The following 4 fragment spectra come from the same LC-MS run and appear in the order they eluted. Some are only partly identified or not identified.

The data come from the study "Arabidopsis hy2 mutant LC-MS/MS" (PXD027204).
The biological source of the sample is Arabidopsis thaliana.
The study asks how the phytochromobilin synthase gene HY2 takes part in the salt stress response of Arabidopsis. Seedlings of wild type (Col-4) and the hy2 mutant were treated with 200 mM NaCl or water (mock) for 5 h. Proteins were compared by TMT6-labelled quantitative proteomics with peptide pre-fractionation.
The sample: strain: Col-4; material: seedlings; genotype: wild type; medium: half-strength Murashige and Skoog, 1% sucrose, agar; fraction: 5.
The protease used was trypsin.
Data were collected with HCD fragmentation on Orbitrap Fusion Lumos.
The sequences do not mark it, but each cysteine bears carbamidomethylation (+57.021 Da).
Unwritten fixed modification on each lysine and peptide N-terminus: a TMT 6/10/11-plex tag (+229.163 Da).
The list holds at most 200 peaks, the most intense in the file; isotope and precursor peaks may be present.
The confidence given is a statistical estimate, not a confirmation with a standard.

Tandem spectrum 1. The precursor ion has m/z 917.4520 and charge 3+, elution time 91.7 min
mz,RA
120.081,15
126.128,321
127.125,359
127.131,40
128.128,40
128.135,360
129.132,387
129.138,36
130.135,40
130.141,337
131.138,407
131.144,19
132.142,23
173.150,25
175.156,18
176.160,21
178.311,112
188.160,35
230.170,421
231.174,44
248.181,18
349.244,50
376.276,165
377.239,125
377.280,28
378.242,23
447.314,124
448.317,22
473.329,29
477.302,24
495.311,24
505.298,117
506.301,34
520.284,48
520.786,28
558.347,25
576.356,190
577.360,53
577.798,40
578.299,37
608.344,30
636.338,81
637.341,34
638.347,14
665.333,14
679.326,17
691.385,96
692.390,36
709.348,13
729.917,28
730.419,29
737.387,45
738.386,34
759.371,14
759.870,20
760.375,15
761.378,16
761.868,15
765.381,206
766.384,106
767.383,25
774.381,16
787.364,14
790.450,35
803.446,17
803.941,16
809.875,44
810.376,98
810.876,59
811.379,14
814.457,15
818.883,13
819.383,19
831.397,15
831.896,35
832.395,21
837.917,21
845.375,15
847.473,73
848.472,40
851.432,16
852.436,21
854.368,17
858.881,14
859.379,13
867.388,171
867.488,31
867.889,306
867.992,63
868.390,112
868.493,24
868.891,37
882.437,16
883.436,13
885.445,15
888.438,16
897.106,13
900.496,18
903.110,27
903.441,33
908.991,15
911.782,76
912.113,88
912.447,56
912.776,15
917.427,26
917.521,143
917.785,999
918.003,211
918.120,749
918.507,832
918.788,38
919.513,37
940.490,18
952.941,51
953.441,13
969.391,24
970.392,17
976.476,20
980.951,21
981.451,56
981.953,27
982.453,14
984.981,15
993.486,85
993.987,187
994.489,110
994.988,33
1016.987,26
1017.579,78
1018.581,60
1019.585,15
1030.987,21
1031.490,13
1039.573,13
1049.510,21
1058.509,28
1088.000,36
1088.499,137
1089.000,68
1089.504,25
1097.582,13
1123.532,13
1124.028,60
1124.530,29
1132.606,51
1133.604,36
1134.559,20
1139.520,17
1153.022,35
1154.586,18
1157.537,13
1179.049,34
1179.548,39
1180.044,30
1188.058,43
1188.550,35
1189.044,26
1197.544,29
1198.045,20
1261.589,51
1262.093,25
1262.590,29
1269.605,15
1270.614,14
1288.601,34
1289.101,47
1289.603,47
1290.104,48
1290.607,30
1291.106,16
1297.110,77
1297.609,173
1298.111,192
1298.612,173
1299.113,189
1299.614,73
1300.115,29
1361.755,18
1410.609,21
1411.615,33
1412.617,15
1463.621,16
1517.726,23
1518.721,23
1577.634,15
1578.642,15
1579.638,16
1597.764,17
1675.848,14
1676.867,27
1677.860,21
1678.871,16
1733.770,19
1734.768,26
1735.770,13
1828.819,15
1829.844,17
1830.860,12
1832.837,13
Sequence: FQMEPNTGVTFDDVAGVDEAK + a sodium ion in place of a proton (+21.982 Da) (site open)
Certainty: very likely
Neutral mass: 2749.334 Da
Matched peaks: whole tag = 230.170; reporter ion = 131.138; reporter ion = 129.132; reporter ion = 128.135; reporter ion = 127.125; reporter ion = 130.141; reporter ion = 126.128; b4 = 765.381; y3 = 576.356; y17 2+ 13C = 993.987; y1 = 376.276; b1 = 377.239; y2 = 447.314; b2 = 505.298; y17 2+ 13C2 = 994.489; b4 13C = 766.384; y4 = 691.385; parent-NH3 3+ 13C = 912.113; y17 2+ = 993.486; b3 = 636.338; y8 = 1017.579; parent-NH3 3+ = 911.782; y6 = 847.473; y8 13C = 1018.581; parent-NH3 3+ 13C2 = 912.447; y3 13C = 577.360; a1 = 349.244; a4 = 737.387; whole tag 13C = 231.174; reporter ion = 130.135; y6 13C = 848.472; reporter ion = 127.131; y9 2+ = 577.798; reporter ion = 128.128; y20-NH3 2+ 13C = 1179.548; y9 2+ 13C = 578.299; y4 13C = 692.390; reporter ion = 129.138; y5 = 790.450; a4 13C = 738.386; b3 13C = 637.341; y20-NH3 2+ = 1179.049; b2 13C = 506.301; y17 2+ 13C3 = 994.988; a3 = 608.344; y20-NH3 2+ 13C2 = 1180.044; y1 13C = 377.280; b13 13C = 1734.768; b4 13C2 = 767.383; y3-H2O = 558.347; a2 = 477.302; y12 = 1517.726; y12 13C = 1518.721; b1 13C = 378.242; reporter ion 13C = 132.142; y2 13C = 448.317; y12 2+ 13C = 759.870; b6 = 976.476; reporter ion = 131.144; b13 = 1733.770; y9 = 1154.586; y7-H2O = 900.496; y10 = 1269.605; y12 2+ 13C2 = 760.375; y17-NH3 2+ = 984.981; y8 13C2 = 1019.585; Imm-F = 120.081; parent-NH3 3+ 13C3 = 912.776; y12 2+ = 759.371; b3 13C2 = 638.347; y10 13C = 1270.614; y19 2+ = 1123.532; b14 = 1832.837; b13 13C2 = 1735.770

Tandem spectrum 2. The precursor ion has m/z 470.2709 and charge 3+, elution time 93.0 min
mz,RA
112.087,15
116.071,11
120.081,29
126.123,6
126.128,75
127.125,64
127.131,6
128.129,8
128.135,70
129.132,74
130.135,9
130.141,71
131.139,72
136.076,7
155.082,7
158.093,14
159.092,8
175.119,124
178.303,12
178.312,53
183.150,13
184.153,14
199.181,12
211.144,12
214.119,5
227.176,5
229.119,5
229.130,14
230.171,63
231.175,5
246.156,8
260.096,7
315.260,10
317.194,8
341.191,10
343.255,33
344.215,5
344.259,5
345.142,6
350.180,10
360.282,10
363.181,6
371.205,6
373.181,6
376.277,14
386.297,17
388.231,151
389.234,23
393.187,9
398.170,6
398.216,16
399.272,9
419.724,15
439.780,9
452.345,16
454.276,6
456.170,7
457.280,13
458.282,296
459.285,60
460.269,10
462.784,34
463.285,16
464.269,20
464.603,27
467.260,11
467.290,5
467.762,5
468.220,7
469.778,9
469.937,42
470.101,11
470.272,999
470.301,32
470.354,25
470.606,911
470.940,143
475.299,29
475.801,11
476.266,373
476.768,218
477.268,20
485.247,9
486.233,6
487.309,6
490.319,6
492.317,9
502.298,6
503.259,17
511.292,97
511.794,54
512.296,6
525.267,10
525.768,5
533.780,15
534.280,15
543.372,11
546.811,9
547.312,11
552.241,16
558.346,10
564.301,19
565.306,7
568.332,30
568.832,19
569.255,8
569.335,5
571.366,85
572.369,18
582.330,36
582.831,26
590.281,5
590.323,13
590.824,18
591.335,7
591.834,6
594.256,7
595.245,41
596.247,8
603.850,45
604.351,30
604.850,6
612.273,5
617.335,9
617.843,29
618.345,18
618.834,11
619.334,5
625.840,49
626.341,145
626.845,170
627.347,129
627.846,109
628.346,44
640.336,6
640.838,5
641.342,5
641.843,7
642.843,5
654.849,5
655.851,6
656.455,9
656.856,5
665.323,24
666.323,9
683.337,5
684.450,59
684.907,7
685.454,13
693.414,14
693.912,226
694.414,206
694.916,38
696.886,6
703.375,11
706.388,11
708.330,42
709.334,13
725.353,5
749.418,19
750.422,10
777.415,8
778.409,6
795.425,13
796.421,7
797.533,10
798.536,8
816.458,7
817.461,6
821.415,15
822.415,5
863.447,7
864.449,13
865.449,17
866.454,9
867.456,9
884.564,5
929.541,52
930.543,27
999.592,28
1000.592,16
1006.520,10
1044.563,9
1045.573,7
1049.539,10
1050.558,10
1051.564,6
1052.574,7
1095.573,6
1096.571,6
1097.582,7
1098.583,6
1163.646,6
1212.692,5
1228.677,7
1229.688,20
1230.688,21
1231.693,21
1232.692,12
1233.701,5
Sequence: LDLLLSDAAAR and a sodium ion in place of a proton (+21.982 Da), position not fixed by the fragments
Certainty: very likely
Source protein: Adenylosuccinate synthetase, chloroplastic (PURA, Q96529)
Location: 227-237
Protein's organism: Arabidopsis thaliana
Neutral mass: 1407.791 Da
Matched peaks: parent 3+ = 470.272; parent 3+ 13C = 470.606; y9 2+ = 476.266; b2 = 458.282; y9 2+ 13C = 476.768; y4 = 388.231; parent 3+ 13C2 = 470.940; y1 = 175.119; b3 = 571.366; reporter ion = 126.128; reporter ion = 129.132; reporter ion = 131.139; reporter ion = 130.141; reporter ion = 128.135; reporter ion = 127.125; whole tag = 230.171; b2 13C = 459.285; b4 = 684.450; y7-NH3 = 708.330; y6-NH3 = 595.245; b1 = 343.255; parent-H2O 3+ 13C = 464.603; y4 13C = 389.234; parent-H2O 3+ = 464.269; y9 2+ 13C2 = 477.268; b3 13C = 572.369; y8-NH3 = 821.415; y10 2+ = 533.780; Imm-R-NH3 = 112.087; y8 2+ = 419.724; y10 2+ 13C = 534.280; y1-NH3 = 158.093; y2-NH3 = 229.130; y7-NH3 13C = 709.334; b4 13C = 685.454; LL-CO internal = 199.181; y9-H2O 2+ = 467.260; a3 = 543.372; b5 = 797.533; y10-NH3 2+ = 525.267; a1 = 315.260; a4 = 656.455; reporter ion = 130.135; b5 13C = 798.536; reporter ion = 128.129; y3 = 317.194; y6-NH3 13C = 596.247; y2 = 246.156; b9 = 1163.646; reporter ion = 127.131; y7 2+ = 363.181; y4-NH3 = 371.205; reporter ion = 126.123; y9-H2O 2+ 13C = 467.762; y6 = 612.273; y7 = 725.353; AAA internal = 214.119; b1 13C = 344.259; whole tag 13C = 231.175; DL internal = 229.119; LL internal = 227.176; b6 = 884.564; y10-NH3 2+ 13C = 525.768; y8-NH3 13C = 822.415

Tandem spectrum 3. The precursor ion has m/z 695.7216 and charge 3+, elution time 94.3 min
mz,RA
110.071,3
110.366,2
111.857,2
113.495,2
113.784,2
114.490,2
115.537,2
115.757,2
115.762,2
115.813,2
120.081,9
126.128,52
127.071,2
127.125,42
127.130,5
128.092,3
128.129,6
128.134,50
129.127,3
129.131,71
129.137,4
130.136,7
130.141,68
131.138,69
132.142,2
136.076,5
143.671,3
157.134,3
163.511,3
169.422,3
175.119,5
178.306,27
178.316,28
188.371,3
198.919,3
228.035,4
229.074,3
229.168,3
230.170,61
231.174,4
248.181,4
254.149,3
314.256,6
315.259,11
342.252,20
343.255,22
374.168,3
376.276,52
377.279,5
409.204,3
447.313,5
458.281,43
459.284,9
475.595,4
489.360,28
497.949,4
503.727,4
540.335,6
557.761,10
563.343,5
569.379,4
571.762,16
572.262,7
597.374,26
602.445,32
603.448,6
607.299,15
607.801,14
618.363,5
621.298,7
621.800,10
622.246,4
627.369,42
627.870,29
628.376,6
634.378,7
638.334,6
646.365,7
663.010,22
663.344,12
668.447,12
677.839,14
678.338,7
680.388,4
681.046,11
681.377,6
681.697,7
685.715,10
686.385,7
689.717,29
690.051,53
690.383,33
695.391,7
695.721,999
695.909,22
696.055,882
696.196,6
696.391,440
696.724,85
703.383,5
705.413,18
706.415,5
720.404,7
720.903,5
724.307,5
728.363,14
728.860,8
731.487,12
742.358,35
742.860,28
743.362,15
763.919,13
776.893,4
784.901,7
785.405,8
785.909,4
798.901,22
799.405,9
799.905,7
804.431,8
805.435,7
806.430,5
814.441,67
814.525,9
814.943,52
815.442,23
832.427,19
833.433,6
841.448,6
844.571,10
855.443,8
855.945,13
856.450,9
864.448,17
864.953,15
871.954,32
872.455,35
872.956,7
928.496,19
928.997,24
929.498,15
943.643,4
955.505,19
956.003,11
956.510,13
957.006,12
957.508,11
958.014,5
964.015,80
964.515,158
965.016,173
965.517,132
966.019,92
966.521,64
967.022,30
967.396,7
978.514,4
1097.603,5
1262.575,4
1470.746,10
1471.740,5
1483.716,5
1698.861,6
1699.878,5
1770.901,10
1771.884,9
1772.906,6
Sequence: not identified
Neutral mass: 2084.143 Da

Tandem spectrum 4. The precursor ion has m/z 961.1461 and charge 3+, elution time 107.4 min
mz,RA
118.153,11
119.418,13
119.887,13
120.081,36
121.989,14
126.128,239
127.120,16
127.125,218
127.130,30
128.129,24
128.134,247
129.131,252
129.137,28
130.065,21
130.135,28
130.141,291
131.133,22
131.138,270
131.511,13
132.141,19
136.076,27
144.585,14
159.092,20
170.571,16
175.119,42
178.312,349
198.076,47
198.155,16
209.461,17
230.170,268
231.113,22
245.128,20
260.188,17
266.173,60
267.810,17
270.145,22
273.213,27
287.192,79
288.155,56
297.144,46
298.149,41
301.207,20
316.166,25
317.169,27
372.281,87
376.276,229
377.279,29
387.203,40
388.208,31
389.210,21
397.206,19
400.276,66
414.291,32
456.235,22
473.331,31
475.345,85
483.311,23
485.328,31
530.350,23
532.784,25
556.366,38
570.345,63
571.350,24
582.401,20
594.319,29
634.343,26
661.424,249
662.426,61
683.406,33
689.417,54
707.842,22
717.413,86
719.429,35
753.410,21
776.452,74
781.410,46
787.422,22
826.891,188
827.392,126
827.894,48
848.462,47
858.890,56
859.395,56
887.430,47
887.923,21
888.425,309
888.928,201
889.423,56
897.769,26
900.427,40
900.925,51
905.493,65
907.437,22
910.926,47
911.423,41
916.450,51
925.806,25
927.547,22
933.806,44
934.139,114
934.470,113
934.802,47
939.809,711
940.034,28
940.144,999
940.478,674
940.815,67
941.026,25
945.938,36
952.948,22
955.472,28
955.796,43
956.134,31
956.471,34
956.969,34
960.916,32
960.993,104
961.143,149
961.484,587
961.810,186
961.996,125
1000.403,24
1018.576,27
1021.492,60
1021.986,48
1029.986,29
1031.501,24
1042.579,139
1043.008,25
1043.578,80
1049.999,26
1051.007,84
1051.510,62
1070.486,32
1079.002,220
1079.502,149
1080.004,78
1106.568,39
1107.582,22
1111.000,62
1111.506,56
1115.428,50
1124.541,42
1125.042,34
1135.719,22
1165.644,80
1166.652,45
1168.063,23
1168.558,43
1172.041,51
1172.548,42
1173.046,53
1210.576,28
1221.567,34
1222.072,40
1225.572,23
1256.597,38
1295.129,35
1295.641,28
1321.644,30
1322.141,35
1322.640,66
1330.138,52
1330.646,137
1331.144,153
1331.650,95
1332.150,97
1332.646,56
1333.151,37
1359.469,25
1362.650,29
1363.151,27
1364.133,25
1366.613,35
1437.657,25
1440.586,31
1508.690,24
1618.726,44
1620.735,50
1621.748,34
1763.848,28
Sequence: GLM(+15.99)SFPLDGNNSTDFIEDWVK with a sodium ion in place of a proton (+21.982 Da); the site is not settled
Certainty: very likely
Neutral mass: 2880.416 Da
Matched peaks: parent-CH4SO 3+ 13C = 940.144; parent-CH4SO 3+ = 939.809; parent-CH4SO 3+ 13C2 = 940.478; y13 2+ = 888.425; reporter ion = 130.141; reporter ion = 131.138; whole tag = 230.170; reporter ion = 129.131; y3 = 661.424; reporter ion = 128.134; reporter ion = 126.128; y1 = 376.276; reporter ion = 127.125; y13 2+ 13C = 888.928; parent 3+ = 961.143; b8-CH4SO = 1042.579; a2 = 372.281; b5-CH4SO = 717.413; y2 = 475.345; y16 2+ = 1051.007; b8-CH4SO 13C = 1043.578; y7 = 1165.644; b1 = 287.192; y4 = 776.452; parent-CH4SO 3+ 13C3 = 940.815; b2 = 400.276; y5 = 905.493; b4-CH4SO = 570.345; y16 2+ 13C = 1051.510; y3 13C = 662.426; y13 2+ 13C2 = 889.423; b5 = 781.410; y7 13C = 1166.652; y18 2+ 13C = 1168.558; y17 2+ = 1124.541; b8 = 1106.568; Imm-F = 120.081; y14 2+ = 945.938; y17 2+ 13C = 1125.042; reporter ion = 127.130; y1 13C = 377.279; reporter ion = 130.135; reporter ion = 129.137; parent-NH3 3+ = 955.472; y6 = 1018.576; b4 = 634.343; reporter ion = 128.129; b4-CH4SO 13C = 571.350; y18 2+ = 1168.063; b3-CH4SO = 483.311; b7-CH4SO = 927.547; reporter ion = 131.133; Imm-W = 159.092; reporter ion 13C = 132.141; reporter ion = 127.120